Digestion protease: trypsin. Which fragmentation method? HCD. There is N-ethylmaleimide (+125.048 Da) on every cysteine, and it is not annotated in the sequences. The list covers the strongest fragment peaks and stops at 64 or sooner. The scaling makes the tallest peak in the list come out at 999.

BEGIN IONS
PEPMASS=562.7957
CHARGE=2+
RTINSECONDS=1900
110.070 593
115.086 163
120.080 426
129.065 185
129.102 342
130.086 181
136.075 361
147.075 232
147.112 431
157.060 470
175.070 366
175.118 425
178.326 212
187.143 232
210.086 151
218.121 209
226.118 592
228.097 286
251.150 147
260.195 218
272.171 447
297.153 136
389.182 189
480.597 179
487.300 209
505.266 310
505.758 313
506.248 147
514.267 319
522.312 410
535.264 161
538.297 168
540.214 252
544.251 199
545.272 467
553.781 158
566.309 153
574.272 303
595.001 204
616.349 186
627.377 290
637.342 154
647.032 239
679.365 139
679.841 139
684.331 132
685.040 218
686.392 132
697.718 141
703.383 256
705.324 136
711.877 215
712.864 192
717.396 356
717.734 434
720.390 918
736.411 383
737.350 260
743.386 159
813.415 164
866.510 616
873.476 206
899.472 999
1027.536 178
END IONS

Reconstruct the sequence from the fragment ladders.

The precursor's neutral mass is 1123.577 Da, given m/z 562.7957 and charge 2+.

The y series goes from the C-terminus, and its starting value is water plus a proton (19.018):
y1 175.118: +156.100 = R
y2 272.171: +97.053 = P
y4 522.312: +250.141 = a gap that may be H + L/I (this step gives no order)
y5 637.342: +115.030 = D
y6 736.411: +99.069 = V
y7 899.472: +163.061 = Y
y8 1027.536: +128.064 = Q
Last y -> MH+ (whole peptide): 97.05 = P

Start at 1.007 (a proton) and follow the b series from the N-terminus:
b2 226.118: +225.111 = a gap that may be P + Q (this step gives no order)
b3 389.182: +163.064 = Y

Result: PQYVD<gap 250.141>PR, incomplete where a mass is shown.

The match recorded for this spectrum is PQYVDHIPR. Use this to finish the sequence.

- HI: calculated 250.143, observed 250.141
The whole peptide comes to 1123.577 Da, against 1123.577 measured.

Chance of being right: 99%
Peak labels:
175.12	y1
272.17	y2
522.31	y4
637.34	y5
736.41	y6
899.47	y7
1027.54	y8
514.27	y8++
226.12	b2
389.18	b3
505.27	y8-H2O++
505.76	y8-NH3++
553.78	precursor-H2O++
110.07	H immonium
136.08	Y immonium